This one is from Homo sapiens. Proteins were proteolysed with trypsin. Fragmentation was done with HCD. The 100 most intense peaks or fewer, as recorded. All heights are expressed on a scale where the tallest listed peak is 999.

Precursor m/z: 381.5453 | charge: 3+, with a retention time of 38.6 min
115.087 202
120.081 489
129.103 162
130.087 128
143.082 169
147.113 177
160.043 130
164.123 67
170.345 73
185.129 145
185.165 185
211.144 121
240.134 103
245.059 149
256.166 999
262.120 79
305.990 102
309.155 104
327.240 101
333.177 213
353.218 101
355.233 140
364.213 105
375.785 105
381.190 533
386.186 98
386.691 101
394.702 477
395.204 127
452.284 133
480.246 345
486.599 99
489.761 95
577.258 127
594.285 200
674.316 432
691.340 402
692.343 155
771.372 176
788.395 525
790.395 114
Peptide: AALVPPNFGEK
How sure: confident
Modified residues: none | Chemical formula: C53H83N13O15 | Calculated mass: 1141.6132 Da | Precursor error: +0.8 ppm | Bond coverage: 8 of 10 | Organism: Homo sapiens | Order not shown by the fragments: G9-E10
Peak labels: 256.166: b3, 788.395: y7, 120.081: imm(F), 394.702: y7^2, 674.316: y6-NH3, 691.340: y6, 480.246: y4, 333.177: y3, 115.087: a2, 594.285: y5, 147.113: y1, 771.372: y7-NH3, 143.082: b2, 129.103: y1-H2O, 692.343: y6 M+1, 185.129: internal-AL, 355.233: b4, 452.284: b5, 130.087: y1-NH3, 577.258: y5-NH3, 395.204: y7^2 M+1, 309.155: internal-PPN, 327.240: a4, 386.186: y7-NH3^2, 262.120: internal-NF